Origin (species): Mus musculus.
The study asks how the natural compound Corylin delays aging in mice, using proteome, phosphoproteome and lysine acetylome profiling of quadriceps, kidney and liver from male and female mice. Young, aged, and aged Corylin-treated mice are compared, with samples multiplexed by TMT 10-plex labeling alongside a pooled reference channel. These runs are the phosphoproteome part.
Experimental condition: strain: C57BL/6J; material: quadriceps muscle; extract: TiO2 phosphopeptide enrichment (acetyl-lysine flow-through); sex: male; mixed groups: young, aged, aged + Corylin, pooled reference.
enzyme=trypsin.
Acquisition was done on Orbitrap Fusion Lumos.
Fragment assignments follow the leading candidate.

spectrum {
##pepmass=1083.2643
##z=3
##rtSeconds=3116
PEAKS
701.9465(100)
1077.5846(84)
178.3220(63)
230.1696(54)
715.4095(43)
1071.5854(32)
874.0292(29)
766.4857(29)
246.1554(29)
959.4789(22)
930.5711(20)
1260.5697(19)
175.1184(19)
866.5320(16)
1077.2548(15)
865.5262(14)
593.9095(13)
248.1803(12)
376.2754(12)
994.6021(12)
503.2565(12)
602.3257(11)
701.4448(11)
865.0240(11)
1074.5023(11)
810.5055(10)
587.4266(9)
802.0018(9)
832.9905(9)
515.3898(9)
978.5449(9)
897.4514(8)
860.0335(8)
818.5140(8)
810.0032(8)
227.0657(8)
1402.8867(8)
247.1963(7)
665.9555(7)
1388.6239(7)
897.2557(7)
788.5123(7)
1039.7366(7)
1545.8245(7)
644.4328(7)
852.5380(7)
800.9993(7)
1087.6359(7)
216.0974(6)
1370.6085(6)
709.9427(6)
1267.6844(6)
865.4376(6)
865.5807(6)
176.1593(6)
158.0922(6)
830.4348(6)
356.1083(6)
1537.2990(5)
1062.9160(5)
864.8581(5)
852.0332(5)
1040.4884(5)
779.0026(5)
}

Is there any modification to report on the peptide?
Yes. Modification entry: a TMT 6/10/11-plex tag on the N-terminus, a TMT 6/10/11-plex tag on K1 and a TMT 6/10/11-plex tag on K2.

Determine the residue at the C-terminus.
Arginine (R).

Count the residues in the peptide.
Residue count: 22.

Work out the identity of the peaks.
701.9465 -> b6^2+, 1077.5846 -> p-17^3+, 230.1696 -> tag ion, 715.4095 -> y6, 246.1554 -> y2, 959.4789 -> y8, 175.1184 -> y1, 1077.2548 -> p-18^3+, 593.9095 -> b4^2+, 503.2565 -> y4, 602.3257 -> y5, 587.4266 -> b1, 802.0018 -> b8^2+, 1402.8867 -> b6, 644.4328 -> b5^2+, 216.0974 -> int(SQ), 158.0922 -> y1-17, 830.4348 -> y7

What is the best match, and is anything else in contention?
(+229.16)-K(+229.16)K(+229.16)LETDISQIQGEMEDIVQEAR
Est. probability: 99%

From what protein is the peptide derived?
Myosin-2 (Myh2, G3UW82), residues 1735 to 1756; number of other genes with the same peptide: 2.

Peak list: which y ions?
y1, y2, y4, y5, y6, y7 and y8.